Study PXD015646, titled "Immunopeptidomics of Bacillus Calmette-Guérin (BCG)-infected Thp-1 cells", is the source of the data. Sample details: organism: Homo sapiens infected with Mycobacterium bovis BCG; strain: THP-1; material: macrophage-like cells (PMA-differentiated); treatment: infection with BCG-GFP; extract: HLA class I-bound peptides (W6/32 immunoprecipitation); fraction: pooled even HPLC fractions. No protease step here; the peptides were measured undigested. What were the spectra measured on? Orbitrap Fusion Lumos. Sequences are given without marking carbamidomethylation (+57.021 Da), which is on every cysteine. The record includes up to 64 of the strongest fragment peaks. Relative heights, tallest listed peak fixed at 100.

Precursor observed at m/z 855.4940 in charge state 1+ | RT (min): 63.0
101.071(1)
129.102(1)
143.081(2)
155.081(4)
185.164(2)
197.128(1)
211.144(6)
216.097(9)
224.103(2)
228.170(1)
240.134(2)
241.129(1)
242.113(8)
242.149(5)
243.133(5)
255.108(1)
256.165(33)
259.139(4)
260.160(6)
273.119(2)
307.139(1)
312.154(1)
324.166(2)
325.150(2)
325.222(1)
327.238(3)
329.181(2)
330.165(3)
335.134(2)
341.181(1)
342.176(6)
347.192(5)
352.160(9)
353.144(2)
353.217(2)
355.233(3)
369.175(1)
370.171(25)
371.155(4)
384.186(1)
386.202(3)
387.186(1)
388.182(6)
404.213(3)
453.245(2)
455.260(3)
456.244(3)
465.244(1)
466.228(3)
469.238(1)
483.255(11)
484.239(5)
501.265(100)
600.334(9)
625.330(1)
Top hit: AAIVPGSQL 99%
Precursor error: +0.6 ppm | Backbone bonds with an ion: 6 of 8 | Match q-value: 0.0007 | Protein: Interleukin-15 receptor subunit alpha (IL15RA, Q13261) | Residues: 144-152 | Order not shown by the fragments: Q8-L9
Marked peaks:
| m/z | ion |
|---|---|
| 501.265 | y5 |
| 256.165 | b3 |
| 370.171 | internal PGSQ |
| 483.255 | y5-H2O |
| 600.334 | y6 |
| 216.097 | internal SQ |
| 242.113 | internal PGS |
| 260.160 | y2 |
| 242.149 | y2-H2O |
| 484.239 | y5-NH3 |
| 347.192 | y3 |
| 155.081 | internal PG |
| 327.238 | a4 |
| 386.202 | y4-H2O |
| 355.233 | b4 |
| 404.213 | y4 |
| 273.119 | internal GSQ |
| 329.181 | y3-H2O |
| 224.103 | internal PGS-H2O |
| 143.081 | b2 |
| 197.128 | internal VP |
| 101.071 | immonium Q |
| 228.170 | a3 |
| 255.108 | internal GSQ-H2O |
| 341.181 | internal VPGS |
| 387.186 | y4-NH3 |